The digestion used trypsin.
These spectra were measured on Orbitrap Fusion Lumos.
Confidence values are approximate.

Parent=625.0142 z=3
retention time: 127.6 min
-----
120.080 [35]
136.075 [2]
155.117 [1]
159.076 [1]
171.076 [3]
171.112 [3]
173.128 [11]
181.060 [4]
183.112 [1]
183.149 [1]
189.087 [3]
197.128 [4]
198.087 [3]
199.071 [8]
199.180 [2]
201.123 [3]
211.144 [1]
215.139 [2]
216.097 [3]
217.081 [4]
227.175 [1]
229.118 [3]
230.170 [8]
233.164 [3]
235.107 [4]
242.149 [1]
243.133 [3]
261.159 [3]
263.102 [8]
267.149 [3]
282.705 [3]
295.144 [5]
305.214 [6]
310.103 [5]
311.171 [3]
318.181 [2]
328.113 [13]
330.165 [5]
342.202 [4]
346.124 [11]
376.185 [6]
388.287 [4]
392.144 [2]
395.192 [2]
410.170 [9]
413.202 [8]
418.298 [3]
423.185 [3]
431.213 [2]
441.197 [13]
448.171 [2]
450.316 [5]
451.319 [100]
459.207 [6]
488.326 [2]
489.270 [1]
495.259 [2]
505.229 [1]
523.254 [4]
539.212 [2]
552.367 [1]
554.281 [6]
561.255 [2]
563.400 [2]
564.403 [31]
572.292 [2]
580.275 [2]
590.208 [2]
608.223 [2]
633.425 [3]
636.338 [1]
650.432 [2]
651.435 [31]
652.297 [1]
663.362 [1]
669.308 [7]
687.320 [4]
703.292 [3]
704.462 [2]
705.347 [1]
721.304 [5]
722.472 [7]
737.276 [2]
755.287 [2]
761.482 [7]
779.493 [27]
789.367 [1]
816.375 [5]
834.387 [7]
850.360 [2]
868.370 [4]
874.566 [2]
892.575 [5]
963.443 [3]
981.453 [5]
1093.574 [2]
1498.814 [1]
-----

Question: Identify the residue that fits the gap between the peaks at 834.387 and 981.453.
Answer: That is a gap of 147.066, so it matches phenylalanine (F) (residue mass 147.068).

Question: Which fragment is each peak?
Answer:
| m/z | ion |
|---|---|
| 120.08 | imm(F) |
| 159.08 | internal AS |
| 171.11 | internal LG |
| 173.13 | internal SL-CO |
| 183.11 | internal SL-H2O |
| 189.09 | a2 |
| 198.09 | internal GAS-H2O |
| 199.07 | b2-H2O |
| 199.18 | internal II-CO |
| 201.12 | internal SL |
| 215.14 | internal EI-CO |
| 216.10 | internal GAS |
| 217.08 | b2 |
| 227.18 | internal II |
| 229.12 | internal ID |
| 233.16 | internal FL-CO |
| 235.11 | internal DF-CO |
| 242.15 | internal LGA |
| 243.13 | internal EI |
| 261.16 | internal FL |
| 263.10 | internal DF |
| 267.15 | internal FF-CO |
| 282.71 | y2(2+) |
| 295.14 | internal FF |
| 305.21 | intact tag |
| 318.18 | internal FLG |
| 328.11 | b3-H2O |
| 330.17 | internal SEI |
| 342.20 | internal IID |
| 346.12 | b3 |
| 376.19 | internal IDF |
| 410.17 | internal DFF |
| 431.21 | a4 |
| 441.20 | b4-H2O |
| 451.32 | y1 |
| 459.21 | b4 |
| 489.27 | internal IIDF |
| 523.25 | internal IDFF |
| 554.28 | b5-H2O |
| 564.40 | y2 |
| 572.29 | b5 |
| 633.43 | y3-H2O |
| 651.44 | y3 |
| 669.31 | b6-H2O |
| 687.32 | b6 |
| 704.46 | y4-H2O |
| 722.47 | y4 |
| 761.48 | y5-H2O |
| 779.49 | y5 |
| 816.38 | b7-H2O |
| 834.39 | b7 |
| 874.57 | y6-H2O |
| 892.58 | y6 |
| 963.44 | b8-H2O |
| 981.45 | b8 |

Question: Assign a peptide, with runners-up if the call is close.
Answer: ESEIIDFFLGASLK[+304.2071] 99%

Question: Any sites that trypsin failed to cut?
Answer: None present.

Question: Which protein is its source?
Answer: Small ribosomal subunit protein uS5 (Rps2, P25444), residues 90 to 103; it is shared, with other genes numbering 1.

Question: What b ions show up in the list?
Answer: b2, b3, b4, b5, b6, b7 and b8.